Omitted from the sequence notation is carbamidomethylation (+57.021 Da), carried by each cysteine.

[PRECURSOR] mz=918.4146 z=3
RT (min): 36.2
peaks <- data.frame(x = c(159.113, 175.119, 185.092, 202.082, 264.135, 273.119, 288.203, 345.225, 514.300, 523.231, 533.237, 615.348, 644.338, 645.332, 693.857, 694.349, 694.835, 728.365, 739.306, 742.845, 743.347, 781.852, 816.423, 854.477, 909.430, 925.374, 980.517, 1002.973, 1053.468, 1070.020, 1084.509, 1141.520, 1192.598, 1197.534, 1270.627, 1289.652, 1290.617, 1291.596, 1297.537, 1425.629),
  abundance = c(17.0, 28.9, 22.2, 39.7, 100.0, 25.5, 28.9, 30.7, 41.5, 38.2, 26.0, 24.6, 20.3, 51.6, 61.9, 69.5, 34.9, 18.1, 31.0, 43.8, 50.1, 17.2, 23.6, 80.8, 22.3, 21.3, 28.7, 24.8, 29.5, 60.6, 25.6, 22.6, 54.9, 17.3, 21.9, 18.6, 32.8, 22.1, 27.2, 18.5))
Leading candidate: SGGAAQDYWALAHKEDKADTDTSCR, probability 99%
Calculated monoisotopic mass: 2752.2147 Da; Error: +2.6 ppm; Intensity explained: 23%; Cleavages seen: 12 of 24; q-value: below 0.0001; Source protein: IQ motif and SEC7 domain-containing protein 1 (Iqsec1, Q8R0S2); Neutral mass: 2752.222 Da; Residues whose order the peaks leave open: S1-G3, A5-Q6, D7-W9, A10-A12, E15-D16, A18-D19, T20-D21, T22-C24
Marked peaks: b3 at 202.082 | y4 at 523.231 | y6 at 739.306 | y9 at 1053.468 | y1 at 175.119 | y11 at 1297.537 | b4 at 273.119 | y19^2 at 1141.520 | y16^2 at 909.430 | y8 at 925.374 | y12 at 1425.629 | y13^2 at 781.852

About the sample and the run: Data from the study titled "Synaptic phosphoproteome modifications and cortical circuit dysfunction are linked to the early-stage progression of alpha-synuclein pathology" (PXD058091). This one is from Mus musculus. Sample conditions: strain: C57; material: sensorimotor cortex homogenate; treatment: alpha-synuclein preformed fibrils; time: 3 months post-injection; extract: phosphopeptide enrichment (PolyMAC). Proteolysis: trypsin. Fragmentation was carried out by HCD, with Orbitrap Fusion Lumos as the instrument.